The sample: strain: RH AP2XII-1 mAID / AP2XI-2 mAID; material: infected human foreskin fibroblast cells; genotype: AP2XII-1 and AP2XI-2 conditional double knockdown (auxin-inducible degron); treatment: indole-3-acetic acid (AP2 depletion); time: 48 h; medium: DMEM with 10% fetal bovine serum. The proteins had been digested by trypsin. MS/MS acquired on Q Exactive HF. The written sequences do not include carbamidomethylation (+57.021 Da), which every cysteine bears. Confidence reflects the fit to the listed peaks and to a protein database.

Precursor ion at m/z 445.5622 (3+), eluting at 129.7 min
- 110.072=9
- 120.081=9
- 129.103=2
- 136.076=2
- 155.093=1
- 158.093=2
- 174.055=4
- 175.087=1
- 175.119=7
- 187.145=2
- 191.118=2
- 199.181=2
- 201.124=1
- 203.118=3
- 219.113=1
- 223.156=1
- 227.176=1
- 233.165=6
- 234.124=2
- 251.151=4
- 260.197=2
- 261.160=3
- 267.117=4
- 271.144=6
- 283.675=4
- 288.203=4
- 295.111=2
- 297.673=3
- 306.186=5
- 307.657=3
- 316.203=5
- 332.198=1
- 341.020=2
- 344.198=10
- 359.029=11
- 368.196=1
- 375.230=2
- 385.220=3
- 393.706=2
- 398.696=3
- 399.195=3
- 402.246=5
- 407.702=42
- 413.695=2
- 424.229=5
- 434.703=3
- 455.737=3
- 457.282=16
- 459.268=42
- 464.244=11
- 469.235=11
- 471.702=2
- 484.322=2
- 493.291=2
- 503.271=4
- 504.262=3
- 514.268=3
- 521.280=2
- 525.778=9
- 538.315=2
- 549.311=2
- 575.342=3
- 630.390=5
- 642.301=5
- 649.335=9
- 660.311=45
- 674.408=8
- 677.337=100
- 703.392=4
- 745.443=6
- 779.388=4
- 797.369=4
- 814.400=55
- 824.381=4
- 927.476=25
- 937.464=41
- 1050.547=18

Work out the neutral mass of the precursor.
The expression (m/z − 1.00728) × 3 evaluates to 1333.665 Da.

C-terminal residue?
Arginine, symbol R.

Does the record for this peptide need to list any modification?
Yes. Modification(s): oxidation on M1 and dioxidation on W6.

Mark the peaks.
mz,ion
110.072,imm H
120.081,imm F
158.093,y1-NH3
175.119,y1
199.181,internal LL-CO
223.156,internal LH-CO
227.176,internal LL
233.165,internal FL-CO
251.151,internal LH
261.160,internal FL
267.117,a2
288.203,y2
295.111,b2
344.198,b3-CH4SO
385.220,y3-NH3
402.246,y3
407.702,y6 2+
424.229,parent-CH4SO 3+
457.282,b4-CH4SO
459.268,y4
464.244,y7 2+
503.271,b4-H2O
521.280,b4
660.311,y5-NH3
677.337,y5
797.369,y6-NH3
814.400,y6
927.476,y7

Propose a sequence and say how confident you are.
{"M(+15.99)FLLHW(+31.99)GNLR": "90%"}

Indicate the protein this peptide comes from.
Eukaryotic translation initiation factor 3 subunit H (TGVEG_251500, B6KHR8, Toxoplasma gondii), residues 571 to 580; number of other genes with the same peptide: 1.

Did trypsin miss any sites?
Zero missed sites.